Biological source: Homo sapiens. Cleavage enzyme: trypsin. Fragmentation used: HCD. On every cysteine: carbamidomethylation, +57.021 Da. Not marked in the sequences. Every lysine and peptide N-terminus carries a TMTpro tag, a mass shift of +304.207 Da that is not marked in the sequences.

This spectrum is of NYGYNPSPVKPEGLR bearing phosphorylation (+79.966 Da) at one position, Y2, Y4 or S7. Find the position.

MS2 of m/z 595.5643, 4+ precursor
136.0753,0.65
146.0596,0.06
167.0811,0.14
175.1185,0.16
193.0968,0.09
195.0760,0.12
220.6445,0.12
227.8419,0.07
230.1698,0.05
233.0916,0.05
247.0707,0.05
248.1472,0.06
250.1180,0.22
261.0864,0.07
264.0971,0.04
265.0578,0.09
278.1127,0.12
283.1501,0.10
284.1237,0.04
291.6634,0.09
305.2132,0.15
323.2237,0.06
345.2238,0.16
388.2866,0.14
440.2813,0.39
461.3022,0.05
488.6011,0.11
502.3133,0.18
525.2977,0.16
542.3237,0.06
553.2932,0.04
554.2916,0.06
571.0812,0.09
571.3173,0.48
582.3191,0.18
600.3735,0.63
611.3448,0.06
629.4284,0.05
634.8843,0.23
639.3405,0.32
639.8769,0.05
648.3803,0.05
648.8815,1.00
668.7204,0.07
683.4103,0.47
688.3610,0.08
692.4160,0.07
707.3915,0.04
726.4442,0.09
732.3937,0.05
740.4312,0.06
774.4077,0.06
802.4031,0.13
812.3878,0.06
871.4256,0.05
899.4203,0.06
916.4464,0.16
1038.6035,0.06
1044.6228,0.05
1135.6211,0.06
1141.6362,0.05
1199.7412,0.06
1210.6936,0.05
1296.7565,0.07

Checked against y10+++ at 488.6011, b4 at 802.4031 and b5 at 916.4464: S7 fits, no fit for Y4. Evidence: b2 at 582.3191, b3 at 639.3405 and b5 at 916.4464. Fits S7. Does not fit Y2. NYGYNPS[Phospho]PVKPEGLR, modified at S7.

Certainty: 99%
Annotated peaks: {"y1": 175.1185, "y3": 345.2238, "y5": 571.3173, "y6++": 502.3133, "y8": 1199.7412, "y8++": 600.3735, "y10++": 732.3937, "y10+++": 488.6011, "b2": 582.3191, "b3": 639.3405, "b4": 802.4031, "b5": 916.4464, "y5-NH3": 554.2916, "y9-H3PO4++": 634.8843, "y10-H3PO4++": 683.4103, "y11-H3PO4++": 740.4312, "b5-NH3": 899.4203, "a3": 611.3448, "a4": 774.4077, "int YN-CO": 250.1180, "int PS[Phospho]": 265.0578, "int YN": 278.1127, "int PEG": 284.1237, "int PVK": 629.4284, "imm Y": 136.0753, "cleaved tag": 305.2132}